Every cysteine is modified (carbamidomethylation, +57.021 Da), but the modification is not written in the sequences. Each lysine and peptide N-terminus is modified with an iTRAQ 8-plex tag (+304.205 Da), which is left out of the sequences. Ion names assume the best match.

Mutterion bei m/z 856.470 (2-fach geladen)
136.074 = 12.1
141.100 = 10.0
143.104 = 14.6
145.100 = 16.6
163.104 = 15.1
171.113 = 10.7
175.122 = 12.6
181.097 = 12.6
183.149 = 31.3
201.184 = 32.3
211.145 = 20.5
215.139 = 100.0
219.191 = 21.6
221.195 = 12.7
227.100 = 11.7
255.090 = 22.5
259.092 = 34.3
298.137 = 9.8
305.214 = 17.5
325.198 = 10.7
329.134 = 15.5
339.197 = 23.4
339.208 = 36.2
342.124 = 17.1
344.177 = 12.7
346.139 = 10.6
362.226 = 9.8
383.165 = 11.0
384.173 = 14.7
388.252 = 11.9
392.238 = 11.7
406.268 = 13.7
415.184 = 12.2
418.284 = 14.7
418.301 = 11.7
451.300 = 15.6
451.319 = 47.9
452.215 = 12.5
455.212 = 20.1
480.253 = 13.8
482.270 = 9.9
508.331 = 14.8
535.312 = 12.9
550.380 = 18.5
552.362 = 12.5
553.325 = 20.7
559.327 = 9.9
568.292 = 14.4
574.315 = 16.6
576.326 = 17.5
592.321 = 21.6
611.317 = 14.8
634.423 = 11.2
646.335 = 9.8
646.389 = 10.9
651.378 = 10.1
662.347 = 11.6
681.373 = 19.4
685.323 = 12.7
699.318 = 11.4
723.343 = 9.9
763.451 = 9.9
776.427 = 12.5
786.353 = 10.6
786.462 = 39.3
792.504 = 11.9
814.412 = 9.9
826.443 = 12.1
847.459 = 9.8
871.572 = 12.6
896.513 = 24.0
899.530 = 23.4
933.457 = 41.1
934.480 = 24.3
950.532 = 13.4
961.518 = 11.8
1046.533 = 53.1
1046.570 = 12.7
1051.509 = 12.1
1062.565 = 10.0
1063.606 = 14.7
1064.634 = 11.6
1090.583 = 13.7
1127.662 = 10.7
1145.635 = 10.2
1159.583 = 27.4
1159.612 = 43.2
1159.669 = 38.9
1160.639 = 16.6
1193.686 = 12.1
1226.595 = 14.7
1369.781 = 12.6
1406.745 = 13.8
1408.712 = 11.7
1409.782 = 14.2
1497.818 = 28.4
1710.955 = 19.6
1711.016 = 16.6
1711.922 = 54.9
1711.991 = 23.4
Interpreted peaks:
ion	m/z
y2	215.139
y5	553.325
b1	406.268
b5	933.457
b6	1046.533
b7	1159.612
b9	1369.781
b10	1497.818
b2-H2O	574.315
parent-H2O²⁺	847.459
Ranked matches:
1) TWPEDILPLQPV (almost certain)
Mods: only the fixed ones
Chemical formula: C74[13C]7H126N17[15N]O22
Bonds covered: 6 of 11
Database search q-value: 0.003
Precursor neutral mass: 1710.925 Da

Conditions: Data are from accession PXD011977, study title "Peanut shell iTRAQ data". Origin (species): Arachis hypogaea. Sample conditions: run type: fraction series; material: shell; extract: high-pH reversed-phase peptide fraction; itraq channels: mixed treatment conditions. Proteins were proteolysed with trypsin. Measured on TripleTOF 5600.